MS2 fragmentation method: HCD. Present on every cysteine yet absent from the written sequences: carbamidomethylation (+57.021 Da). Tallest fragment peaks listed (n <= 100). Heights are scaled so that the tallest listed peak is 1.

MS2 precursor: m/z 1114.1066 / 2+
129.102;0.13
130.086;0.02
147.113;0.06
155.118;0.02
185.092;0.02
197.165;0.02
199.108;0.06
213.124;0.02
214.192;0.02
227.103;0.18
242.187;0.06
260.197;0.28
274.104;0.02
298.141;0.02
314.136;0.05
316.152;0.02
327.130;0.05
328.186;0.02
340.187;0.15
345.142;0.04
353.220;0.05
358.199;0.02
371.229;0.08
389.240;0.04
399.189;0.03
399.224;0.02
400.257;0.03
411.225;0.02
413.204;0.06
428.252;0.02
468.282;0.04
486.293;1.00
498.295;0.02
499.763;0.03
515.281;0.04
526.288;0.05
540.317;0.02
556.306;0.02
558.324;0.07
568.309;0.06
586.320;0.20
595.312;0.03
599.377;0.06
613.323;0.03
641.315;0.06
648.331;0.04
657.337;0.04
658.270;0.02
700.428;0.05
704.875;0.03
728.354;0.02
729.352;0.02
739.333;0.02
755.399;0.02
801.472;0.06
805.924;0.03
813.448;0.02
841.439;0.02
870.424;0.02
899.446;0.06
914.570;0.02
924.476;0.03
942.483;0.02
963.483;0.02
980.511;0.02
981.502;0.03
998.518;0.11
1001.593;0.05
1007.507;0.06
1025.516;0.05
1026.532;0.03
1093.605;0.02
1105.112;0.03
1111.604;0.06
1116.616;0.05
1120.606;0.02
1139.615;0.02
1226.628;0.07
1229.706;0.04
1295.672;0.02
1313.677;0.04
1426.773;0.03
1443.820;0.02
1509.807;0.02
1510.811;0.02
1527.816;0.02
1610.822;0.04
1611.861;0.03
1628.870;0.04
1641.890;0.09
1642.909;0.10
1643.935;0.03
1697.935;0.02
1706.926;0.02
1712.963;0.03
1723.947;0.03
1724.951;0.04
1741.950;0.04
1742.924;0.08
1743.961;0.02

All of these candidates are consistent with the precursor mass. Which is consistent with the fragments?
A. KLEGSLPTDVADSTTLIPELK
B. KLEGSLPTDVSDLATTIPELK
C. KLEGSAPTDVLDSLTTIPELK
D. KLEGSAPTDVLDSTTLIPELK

Candidate C, KLEGSAPTDVLDSLTTIPELK. Match counts for b and y ions: 20 for A, 15 for B, 29 for C and 27 for D.

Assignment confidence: 99%
Fragment annotation:
y4 486.293
y2 260.197
b6 586.320
internal-PE 227.103
internal-IPE 340.187
y1-18 129.102
b10 998.518
y15 1641.890
b3 371.229
a6 558.324
b12 1226.628
b9 899.446
y5 599.377
b6-18 568.309
internal-PTDVLD 641.315
y1 147.113
b11 1111.604
b2 242.187
y7 801.472
internal-PTDV 413.204
internal-PT 199.108
y10 1116.616
y9 1001.593
internal-PTDVL 526.288
b3-18 353.220
y6 700.428
internal-PTD 314.136
b16-18 1610.822
y11 1229.706
b5 515.281
y3 389.240
b17 1741.950
b13 1313.677
b13-18^2 648.331
y4-18 468.282
internal-EGSA 345.142
b13^2 657.337
b10^2 499.763
b16-18^2 805.924
y16 1712.963
y13-17 1426.773
precursor-18^2 1105.112
b14-18^2 704.875
b10-17 981.502
a4 400.257
internal-TDV 316.152
y1-17 130.086
internal-EGS 274.104
b4 428.252
b15-18+i 1510.811
b10-18 980.511
a2 214.192
b13-18 1295.672
b11^2 556.306
b4-17 411.225
y8 914.570
internal-DVL 328.186
b15-18 1509.807
b11-18 1093.605
b15-18^2 755.399
internal-TDV-18 298.141
y13 1443.820
b15 1527.816